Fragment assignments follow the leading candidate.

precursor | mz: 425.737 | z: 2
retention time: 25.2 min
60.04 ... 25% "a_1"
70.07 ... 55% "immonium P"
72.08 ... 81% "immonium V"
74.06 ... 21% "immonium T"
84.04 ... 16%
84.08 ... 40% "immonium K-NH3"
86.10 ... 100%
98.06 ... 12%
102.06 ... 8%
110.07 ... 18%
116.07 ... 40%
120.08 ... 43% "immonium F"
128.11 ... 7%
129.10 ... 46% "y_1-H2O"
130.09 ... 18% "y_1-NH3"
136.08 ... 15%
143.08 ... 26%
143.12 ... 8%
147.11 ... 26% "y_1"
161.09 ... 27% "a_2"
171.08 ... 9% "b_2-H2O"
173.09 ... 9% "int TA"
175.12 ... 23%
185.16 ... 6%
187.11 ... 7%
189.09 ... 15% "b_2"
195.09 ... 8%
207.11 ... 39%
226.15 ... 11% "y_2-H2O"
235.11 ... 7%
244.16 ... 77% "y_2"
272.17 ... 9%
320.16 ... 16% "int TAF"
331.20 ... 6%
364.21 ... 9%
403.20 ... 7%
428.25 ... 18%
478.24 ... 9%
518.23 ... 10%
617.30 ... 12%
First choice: STTAFVPK
Estimated confidence: 90%
Other possibilities: none
Elemental formula: C39H63N9O12
Calculated monoisotopic mass: 849.4596 Da
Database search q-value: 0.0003
Organism: Saccharomyces cerevisiae
Observed mass: 849.459 Da
Order not shown by the fragments: S1-T2, T3-V6

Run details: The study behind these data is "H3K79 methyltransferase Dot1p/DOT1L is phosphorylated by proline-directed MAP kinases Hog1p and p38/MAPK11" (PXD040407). Sample from Saccharomyces cerevisiae. Recorded for this sample: material: purified Dot1p protein (gel band). The proteins were cleaved with trypsin. Instrument: Q Exactive HF.